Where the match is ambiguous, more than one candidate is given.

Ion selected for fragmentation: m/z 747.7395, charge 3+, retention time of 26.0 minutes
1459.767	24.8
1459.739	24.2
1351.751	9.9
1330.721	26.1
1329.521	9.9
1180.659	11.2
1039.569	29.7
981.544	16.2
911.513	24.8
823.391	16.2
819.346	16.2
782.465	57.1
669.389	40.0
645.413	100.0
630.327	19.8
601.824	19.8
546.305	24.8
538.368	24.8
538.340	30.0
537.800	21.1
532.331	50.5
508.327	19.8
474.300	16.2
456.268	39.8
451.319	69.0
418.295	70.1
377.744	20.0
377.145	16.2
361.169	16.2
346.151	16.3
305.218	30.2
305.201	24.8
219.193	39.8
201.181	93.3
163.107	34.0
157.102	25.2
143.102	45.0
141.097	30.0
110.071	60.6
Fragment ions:
| m/z | ion |
|---|---|
| 110.071 | Imm-H |
| 418.295 | b1 |
| 451.319 | y1 |
| 456.268 | b5^2 |
| 532.331 | b2 |
| 537.800 | b6^2 |
| 538.340 | y2 |
| 601.824 | b7^2 |
| 630.327 | b8^2 |
| 645.413 | b3 |
| 669.389 | y3 |
| 782.465 | y4 |
| 911.513 | b5 |
| 1039.569 | y7 |
| 1330.721 | b9 |
| 1459.739 | b10 |
Sequences that fit:
1) [+304.2054]-LNIHEYQGAELMSK[+304.2054], high
PTMs: an iTRAQ 8-plex tag on the N-terminus and an iTRAQ 8-plex tag on K14
Calculated mass: 2240.2085 Da
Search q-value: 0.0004

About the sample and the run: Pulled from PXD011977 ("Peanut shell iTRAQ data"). Species sampled: Arachis hypogaea. Recorded for this sample: run type: fraction series; material: shell; extract: high-pH reversed-phase peptide fraction; itraq channels: mixed treatment conditions. Digestion protease: trypsin. Acquisition instrument: TripleTOF 5600.